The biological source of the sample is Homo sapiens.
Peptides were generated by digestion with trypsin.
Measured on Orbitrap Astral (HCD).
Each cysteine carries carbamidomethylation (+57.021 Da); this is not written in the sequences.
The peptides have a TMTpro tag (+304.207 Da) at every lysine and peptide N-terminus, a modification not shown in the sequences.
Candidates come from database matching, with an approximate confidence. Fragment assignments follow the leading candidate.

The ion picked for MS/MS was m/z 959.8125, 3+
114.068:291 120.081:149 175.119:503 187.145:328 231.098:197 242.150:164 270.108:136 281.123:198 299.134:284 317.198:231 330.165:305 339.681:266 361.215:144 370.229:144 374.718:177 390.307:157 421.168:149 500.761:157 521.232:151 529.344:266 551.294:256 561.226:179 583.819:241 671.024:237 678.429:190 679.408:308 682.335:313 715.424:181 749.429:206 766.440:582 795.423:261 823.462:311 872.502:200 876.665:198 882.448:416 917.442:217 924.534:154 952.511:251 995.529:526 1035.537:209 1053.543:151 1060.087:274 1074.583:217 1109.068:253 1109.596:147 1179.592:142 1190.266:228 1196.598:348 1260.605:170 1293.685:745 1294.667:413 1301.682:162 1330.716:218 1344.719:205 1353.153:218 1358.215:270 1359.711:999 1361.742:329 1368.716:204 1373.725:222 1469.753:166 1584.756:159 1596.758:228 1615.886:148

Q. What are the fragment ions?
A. 175.12: y1 | 317.20: y3 | 551.29: y5 | 682.34: y6 | 795.42: y7 | 882.45: y8 | 995.53: y9 | 1109.60: y10 | 1196.60: y11 | 1293.69: y12 | 1596.76: y15 | 679.41: b3 | 766.44: b4 | 823.46: b5 | 952.51: b6 | 1053.54: b7 | 1368.72: b10 | 1469.75: b11 | 1584.76: b12 | 1179.59: y11-NH3 | 749.43: b4-NH3 | 1035.54: b7-H2O | 390.31: a1 | 231.10: int. ET | 281.12: int. PSN-H2O | 299.13: int. PSN | 330.17: int. TLD | 421.17: int. FSGE | 120.08: immonium F

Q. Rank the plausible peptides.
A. LNFSGETLDSTDPSNLSLMAYAAR 0.99

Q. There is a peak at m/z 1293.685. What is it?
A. m/z 1293.685 is y12: the last 12 residues (PSNLSLMAYAAR), charge 1+.